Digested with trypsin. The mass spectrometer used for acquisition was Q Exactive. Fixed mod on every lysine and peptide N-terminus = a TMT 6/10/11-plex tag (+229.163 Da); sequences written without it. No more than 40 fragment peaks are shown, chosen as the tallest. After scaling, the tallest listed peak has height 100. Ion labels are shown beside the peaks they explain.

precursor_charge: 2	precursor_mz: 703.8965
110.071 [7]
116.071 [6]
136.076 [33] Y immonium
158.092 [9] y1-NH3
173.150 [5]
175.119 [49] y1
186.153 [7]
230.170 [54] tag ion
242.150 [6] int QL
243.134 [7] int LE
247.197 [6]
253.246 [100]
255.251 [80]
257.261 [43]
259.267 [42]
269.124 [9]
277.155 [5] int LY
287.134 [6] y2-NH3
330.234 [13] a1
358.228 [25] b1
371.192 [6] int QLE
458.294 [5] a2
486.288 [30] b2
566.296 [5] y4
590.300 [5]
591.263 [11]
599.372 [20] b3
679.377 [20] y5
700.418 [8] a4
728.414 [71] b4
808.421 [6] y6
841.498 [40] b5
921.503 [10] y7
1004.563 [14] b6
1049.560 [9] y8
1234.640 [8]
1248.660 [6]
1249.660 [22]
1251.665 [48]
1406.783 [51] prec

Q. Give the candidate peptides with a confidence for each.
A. QQLELYVER
Posterior probability: 99%